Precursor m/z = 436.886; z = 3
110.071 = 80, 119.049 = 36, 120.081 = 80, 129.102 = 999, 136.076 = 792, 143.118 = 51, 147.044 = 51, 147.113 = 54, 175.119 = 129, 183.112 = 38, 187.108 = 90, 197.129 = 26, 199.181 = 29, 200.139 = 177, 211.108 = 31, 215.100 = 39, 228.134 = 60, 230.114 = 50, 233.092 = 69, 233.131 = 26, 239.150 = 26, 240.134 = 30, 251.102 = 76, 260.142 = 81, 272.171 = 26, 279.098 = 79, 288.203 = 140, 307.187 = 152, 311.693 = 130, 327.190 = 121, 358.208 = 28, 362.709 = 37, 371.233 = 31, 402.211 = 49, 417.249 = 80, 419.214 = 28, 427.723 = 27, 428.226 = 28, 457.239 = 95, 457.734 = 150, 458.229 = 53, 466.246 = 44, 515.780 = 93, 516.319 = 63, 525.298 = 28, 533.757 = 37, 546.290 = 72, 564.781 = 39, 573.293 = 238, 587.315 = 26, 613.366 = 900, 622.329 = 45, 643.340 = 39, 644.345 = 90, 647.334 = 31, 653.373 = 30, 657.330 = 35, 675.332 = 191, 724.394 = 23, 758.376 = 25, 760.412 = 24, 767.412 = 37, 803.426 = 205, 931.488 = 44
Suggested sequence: YDVQKEEELR
Match confidence: 99%
PTMs: none
Intensity explained: 37%
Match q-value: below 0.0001
Precursor neutral mass: 1307.636 Da
Order not shown by the fragments: none
Fragment assignments:
175.119,y1+
288.203,y2+
417.249,y3+
546.290,y4+
675.332,y5+
803.426,y6+
931.488,y7+
466.246,y7++
515.780,y8++
573.293,y9++
279.098,b2+
457.239,y7-H2O++
457.734,y7-NH3++
564.781,y9-NH3++
251.102,a2+
136.076,immonium Y

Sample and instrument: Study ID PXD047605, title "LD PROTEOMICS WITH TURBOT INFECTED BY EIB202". In terms of species, the sample is from Scophthalmus maximus. Recorded for this sample: material: liver lipid droplets; time: 48 hours post-injection; treatment: PBS injection (control). Proteolytic enzyme: trypsin. MS instrument: Q Exactive HF | fragmentation: HCD.